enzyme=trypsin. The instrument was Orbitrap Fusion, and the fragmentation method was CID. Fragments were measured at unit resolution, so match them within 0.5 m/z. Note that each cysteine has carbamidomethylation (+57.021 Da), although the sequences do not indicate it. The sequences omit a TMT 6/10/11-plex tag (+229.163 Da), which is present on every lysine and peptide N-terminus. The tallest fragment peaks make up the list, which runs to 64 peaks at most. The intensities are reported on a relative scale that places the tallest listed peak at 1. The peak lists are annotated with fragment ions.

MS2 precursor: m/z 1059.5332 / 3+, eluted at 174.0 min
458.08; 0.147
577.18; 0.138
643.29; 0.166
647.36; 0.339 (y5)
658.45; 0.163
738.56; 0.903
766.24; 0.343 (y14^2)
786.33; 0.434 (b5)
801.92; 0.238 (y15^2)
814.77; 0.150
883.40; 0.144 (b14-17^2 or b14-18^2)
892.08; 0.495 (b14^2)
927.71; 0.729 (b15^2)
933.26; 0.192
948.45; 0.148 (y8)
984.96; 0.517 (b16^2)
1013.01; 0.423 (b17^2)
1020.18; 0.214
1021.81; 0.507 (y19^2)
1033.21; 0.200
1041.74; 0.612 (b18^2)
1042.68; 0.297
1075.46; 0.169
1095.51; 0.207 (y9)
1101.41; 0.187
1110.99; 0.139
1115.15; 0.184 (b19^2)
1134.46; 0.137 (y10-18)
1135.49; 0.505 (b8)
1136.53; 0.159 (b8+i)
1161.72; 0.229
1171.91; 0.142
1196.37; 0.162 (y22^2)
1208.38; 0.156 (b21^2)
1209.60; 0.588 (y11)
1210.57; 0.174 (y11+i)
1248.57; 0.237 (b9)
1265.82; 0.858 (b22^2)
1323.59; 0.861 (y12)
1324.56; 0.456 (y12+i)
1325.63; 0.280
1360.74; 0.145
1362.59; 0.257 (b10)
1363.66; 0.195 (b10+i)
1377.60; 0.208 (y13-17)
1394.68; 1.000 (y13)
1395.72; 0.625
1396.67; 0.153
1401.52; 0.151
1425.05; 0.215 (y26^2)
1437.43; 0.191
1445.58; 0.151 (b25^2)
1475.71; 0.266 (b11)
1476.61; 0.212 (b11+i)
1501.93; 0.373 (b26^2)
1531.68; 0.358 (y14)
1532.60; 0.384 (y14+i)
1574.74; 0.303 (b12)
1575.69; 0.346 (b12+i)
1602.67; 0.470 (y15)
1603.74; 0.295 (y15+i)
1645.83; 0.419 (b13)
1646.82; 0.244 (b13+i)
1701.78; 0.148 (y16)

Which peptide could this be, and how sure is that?
VEQAEFSDLNLVAHANGGFSVDMEVLR (99%)